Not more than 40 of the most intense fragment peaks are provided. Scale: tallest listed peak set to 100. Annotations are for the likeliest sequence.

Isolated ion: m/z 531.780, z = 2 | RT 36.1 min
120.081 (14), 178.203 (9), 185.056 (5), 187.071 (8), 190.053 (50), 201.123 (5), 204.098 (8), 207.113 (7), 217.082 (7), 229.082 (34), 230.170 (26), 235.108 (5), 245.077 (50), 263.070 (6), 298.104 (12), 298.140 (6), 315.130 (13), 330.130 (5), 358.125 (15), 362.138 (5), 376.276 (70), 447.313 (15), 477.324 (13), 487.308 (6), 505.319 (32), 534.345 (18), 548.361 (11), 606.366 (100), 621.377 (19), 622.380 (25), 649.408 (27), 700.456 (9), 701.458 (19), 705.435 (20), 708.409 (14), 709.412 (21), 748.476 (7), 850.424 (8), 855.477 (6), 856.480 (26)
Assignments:
376.276,y1
505.319,y2
606.366,y3
705.435,y4
229.082,b2
358.125,b3
487.308,y2-H2O
330.130,a3
230.170,intact tag
Candidate sequences:
* (ac)-ADEVTEK(tmt) - 99%
Chemical formula: C42[13C]4H76N9[15N]O18; Theoretical neutral mass: 1061.5444 Da; Share of listed intensity explained: 41%; Bond coverage: 5 of 6; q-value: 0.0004; Taxon: Mus musculus

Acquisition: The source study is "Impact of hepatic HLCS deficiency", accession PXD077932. The sample was taken from Mus musculus. Conditions of this sample: run type: fraction series; material: liver; genotype: Hlcs floxed; time: 24 h fasted; tmt mix: eGFP-injected control and iCre-injected Hlcs liver knockout; fraction: 24. The proteins were cleaved with trypsin. The measurements used Orbitrap Fusion Lumos as the mass spectrometer and HCD for fragmentation.